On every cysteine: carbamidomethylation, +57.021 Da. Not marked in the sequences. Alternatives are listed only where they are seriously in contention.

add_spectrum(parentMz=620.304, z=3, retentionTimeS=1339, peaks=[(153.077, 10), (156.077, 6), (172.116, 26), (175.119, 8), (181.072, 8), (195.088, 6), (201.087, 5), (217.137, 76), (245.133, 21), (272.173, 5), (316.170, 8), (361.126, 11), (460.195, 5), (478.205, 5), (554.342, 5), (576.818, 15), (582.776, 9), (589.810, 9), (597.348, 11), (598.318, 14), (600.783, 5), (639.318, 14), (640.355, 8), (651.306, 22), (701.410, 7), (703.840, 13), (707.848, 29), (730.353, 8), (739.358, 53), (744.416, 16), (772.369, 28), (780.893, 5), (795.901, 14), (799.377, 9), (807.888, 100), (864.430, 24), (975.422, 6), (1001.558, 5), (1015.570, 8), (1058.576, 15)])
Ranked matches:
  MLAELTCERDQSLRH | 99%
Mods: only the fixed ones; Calculated monoisotopic mass: 1857.8826 Da; Share of listed intensity explained: 52%; Bond coverage: 8 of 14; Source protein: Lipoprotein (NITINOP_0559, A0A0S4KP45); Protein positions: 130-144; Observed mass: 1857.890 Da; Order taken from the database: C7-D10, Q11-R14
Marked peaks: y13^2 807.888, a2 217.137, y11^2 707.848, y12^2 772.369, y14^2 864.430, y10^2 651.306, b2 245.133, y13-NH3^2 799.377, b3 316.170, y5 640.355, y1 156.077, y9^2 600.783, int AE 201.087

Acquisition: Organism of origin: Candidatus Nitrospira inopinata. The peptides result from digestion with trypsin. Instrument and fragmentation method: Q Exactive HF, HCD.